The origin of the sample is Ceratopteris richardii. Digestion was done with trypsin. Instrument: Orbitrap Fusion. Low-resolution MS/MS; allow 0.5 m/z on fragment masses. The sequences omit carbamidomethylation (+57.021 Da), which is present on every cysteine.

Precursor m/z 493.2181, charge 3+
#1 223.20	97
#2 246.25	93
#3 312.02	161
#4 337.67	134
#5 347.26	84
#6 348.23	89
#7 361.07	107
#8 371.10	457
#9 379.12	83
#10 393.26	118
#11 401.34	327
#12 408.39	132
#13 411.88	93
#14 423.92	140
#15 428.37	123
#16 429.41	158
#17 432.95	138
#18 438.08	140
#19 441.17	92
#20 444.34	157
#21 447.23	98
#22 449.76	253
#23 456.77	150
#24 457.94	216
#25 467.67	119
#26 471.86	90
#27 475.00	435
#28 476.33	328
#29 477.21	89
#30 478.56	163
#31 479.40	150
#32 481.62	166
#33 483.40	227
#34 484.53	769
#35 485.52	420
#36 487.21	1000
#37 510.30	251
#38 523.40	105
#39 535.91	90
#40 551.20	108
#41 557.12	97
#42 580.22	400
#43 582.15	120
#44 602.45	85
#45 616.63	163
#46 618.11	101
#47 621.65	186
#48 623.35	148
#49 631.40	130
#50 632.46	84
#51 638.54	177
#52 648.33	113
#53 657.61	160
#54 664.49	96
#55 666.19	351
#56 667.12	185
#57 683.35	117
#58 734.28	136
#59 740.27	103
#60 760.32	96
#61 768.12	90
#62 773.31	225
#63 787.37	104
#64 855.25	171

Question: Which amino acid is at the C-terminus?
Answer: The residue is lysine (K).

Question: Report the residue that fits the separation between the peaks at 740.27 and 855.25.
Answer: The interval measures 114.98 and matches aspartate (D), residue mass 115.03.

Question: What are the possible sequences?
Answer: HEQDLDCGGGYVK
Assignment confidence: near certain, 99%

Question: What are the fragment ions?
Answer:
ion	m/z
y2	246.25
y7^2	371.10
y8^2	428.37
b7^2	449.76
y9^2	484.53
prec-H2O^3	487.21
y5	523.40
y6	580.22
b11^2	616.63
b5	623.35
b12^2	666.19
y7	740.27
y8	855.25